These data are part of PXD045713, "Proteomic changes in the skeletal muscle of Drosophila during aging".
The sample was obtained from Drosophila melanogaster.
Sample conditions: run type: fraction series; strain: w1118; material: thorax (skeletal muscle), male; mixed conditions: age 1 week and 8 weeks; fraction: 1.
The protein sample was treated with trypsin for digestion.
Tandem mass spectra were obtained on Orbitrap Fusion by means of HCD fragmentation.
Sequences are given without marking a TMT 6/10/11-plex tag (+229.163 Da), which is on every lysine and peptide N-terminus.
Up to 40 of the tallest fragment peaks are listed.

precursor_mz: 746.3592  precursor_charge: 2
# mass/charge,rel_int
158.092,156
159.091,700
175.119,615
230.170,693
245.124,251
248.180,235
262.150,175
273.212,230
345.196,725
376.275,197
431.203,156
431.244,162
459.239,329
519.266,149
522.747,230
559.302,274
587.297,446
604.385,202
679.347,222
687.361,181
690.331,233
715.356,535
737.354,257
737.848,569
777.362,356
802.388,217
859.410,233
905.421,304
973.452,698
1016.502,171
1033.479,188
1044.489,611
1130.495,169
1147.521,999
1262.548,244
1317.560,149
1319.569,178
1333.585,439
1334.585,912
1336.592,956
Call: DNQQSGNAWSR
Estimated probability: 0.99
Modified residues: only the fixed ones
Mass error: -1.8 ppm
Cleavages seen: 10 of 10
From protein: Acinus, isoform A (Acn, Q9VJ12)
Taxon: Drosophila melanogaster
Ions assigned: y1-NH3 158.092 | immonium W 159.091 | y1 175.119 | whole tag 230.170 | y2-NH3 245.124 | y2 262.150 | b1 345.196 | y3-NH3 431.203 | a2 431.244 | b2 459.239 | y4 519.266 | a3 559.302 | b3 587.297 | a4 687.361 | y6 690.331 | b4 715.356 | prec-H2O(2+) 737.354 | prec-NH3(2+) 737.848 | y7 777.362 | b5 802.388 | b6 859.410 | y8 905.421 | b7 973.452 | y9 1033.479 | b8 1044.489 | y10-NH3 1130.495 | y10 1147.521